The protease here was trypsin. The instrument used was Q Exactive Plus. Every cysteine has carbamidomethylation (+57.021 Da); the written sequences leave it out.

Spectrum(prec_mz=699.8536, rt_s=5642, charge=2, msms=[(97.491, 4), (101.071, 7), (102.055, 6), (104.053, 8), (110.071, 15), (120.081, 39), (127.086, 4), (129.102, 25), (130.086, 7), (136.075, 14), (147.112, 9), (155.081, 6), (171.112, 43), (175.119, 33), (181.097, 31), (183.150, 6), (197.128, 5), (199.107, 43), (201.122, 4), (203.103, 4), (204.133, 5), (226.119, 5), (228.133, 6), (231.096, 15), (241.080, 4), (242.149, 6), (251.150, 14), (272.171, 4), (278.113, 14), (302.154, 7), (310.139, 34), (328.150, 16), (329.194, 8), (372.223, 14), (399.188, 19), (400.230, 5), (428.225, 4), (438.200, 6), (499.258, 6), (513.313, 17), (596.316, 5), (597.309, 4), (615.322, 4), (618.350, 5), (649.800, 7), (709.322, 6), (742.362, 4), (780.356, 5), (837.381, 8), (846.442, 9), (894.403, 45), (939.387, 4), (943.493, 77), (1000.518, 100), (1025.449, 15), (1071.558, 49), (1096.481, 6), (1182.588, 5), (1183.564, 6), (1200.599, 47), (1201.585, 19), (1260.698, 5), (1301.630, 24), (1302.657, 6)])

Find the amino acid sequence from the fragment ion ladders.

The uncharged mass of the precursor at m/z 699.8536 (2+) is 1397.693 Da.

y ladder, read from the C-terminal end, beginning with water plus a proton (19.018):
y1 175.119: +156.101 = R
y2 272.171: +97.052 = P
y3 329.194: +57.023 = G
y4 400.230: +71.036 = A
y5 513.313: +113.083 = L/I
y ion 846.442: +333.129 = tentatively F + W, or M(+15.99) + W, order unknown
y ion 943.493: +97.051 = P
y ion 1000.518: +57.025 = G
y ion 1071.558: +71.040 = A
y ion 1200.599: +129.041 = E
From the end of the y ladder to the whole peptide (MH+): 198.10 = tentatively P + T, order unknown

The b-ion series, read from the N-terminus, with a start of 1.007 (one proton):
b2 199.107: +198.100 = tentatively P + T, order unknown
b3 328.150: +129.043 = E
b4 399.188: +71.038 = A

Reading, N- to C-terminus: [gap 198.100]EAGP[gap 333.129]LAGPR (unresolved stretches are given as masses). I and L are not distinguished.

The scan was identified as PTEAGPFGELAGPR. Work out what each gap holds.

198.100: PT, 198.100 by calculation
333.129: FGE, 333.132 by calculation
The whole peptide comes to 1397.694 Da, against 1397.693 measured.

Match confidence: secure
Fragment assignments:
- E immonium, 102.055
- F immonium, 120.081
- int. GP-CO, 127.086
- int. GP, 155.081
- a2, 171.112
- y1, 175.119
- b2-H2O, 181.097
- b2, 199.107
- int. TE-CO, 203.103
- int. AGP, 226.119
- int. TE, 231.096
- int. LAG, 242.149
- y2, 272.171
- b3-H2O, 310.139
- b3, 328.150
- y3, 329.194
- b4, 399.188
- y4, 400.230
- b5-H2O, 438.200
- y5, 513.313
- y8, 846.442
- y9, 943.493
- y10, 1000.518
- y11, 1071.558
- y12-H2O, 1182.588
- y12-NH3, 1183.564
- y12, 1200.599